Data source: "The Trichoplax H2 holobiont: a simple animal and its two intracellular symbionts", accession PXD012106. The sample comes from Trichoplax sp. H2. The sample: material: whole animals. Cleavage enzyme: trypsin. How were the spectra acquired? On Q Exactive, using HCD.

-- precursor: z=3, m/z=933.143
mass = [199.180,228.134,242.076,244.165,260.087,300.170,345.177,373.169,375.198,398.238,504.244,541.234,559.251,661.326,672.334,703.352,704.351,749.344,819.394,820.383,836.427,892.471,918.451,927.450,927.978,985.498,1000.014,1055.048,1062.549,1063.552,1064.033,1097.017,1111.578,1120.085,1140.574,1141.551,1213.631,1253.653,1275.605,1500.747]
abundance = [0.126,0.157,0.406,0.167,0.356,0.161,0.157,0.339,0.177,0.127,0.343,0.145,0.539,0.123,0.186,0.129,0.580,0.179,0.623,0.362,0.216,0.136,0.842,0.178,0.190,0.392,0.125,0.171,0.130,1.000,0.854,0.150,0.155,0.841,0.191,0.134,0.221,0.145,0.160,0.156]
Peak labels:
ion	m/z
internal IN	228.13
b3-H2O	242.08
y2	244.17
b3	260.09
internal LW	300.17
a4	345.18
b4	373.17
internal LGIN	398.24
b5-H2O	541.23
b5	559.25
b6	672.33
y15++	892.47
parent-NH3+++	927.45
y16++	927.98
y17++	985.50
y19-NH3++	1055.05
y19++	1063.55
y20-NH3++	1111.58
y20++	1120.09
y12	1500.75
Peptide: GSDLWLGVDALGINVYEHEDRLTPK (fairly confident)
PTMs: none
Calculated monoisotopic mass: 2796.4083 Da
Backbone bonds with an ion: 9 of 24
Protein match: FERM domain-containing protein (TRIADDRAFT_25177, B3RY21)
Neutral mass: 2796.407 Da
Order taken from the database: G1-D3, G7-V8, L11-I13, N14-T23, P24-K25